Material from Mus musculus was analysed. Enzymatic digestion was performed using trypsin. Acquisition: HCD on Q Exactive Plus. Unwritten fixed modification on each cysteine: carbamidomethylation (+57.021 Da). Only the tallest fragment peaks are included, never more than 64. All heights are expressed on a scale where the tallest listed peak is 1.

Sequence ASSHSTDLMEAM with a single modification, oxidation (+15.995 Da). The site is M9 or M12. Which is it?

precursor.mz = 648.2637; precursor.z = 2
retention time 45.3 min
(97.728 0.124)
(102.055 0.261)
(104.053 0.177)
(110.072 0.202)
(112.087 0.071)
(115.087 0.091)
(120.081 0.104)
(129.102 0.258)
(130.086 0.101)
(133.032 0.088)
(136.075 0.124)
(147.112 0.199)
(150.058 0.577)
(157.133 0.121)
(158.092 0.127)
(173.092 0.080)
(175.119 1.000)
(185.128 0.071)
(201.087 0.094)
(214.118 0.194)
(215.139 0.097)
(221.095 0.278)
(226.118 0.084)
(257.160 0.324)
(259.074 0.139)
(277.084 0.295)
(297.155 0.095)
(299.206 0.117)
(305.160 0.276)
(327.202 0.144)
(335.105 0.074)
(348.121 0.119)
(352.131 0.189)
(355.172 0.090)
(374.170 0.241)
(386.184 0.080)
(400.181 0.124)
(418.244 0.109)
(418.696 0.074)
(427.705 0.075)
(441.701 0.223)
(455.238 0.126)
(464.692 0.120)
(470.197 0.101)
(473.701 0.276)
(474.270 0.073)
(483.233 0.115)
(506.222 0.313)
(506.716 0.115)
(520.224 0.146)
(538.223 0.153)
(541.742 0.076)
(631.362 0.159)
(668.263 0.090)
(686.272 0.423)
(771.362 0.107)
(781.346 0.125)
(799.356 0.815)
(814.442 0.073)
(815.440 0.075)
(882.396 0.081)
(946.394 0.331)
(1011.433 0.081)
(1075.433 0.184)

The evidence from y1 at 150.058, y2 at 221.095 and b9 at 946.394 fits M9 and not M12. The modification is on M9: ASSHSTDLM[+15.9949]EAM.

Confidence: 0.99
Fragment assignments: 102.055 -> imm. E, 104.053 -> imm. M, 110.072 -> imm. H, 150.058 -> y1, 221.095 -> y2, 348.121 -> internal M[+15.9949]EA, 400.181 -> b8^2+, 464.692 -> b9-H2O^2+, 470.197 -> b5, 473.701 -> b9^2+, 538.223 -> b10^2+, 668.263 -> b7-H2O, 686.272 -> b7, 771.362 -> a8, 781.346 -> b8-H2O, 799.356 -> b8, 882.396 -> b9-CH4SO, 946.394 -> b9, 1011.433 -> b10-CH4SO, 1075.433 -> b10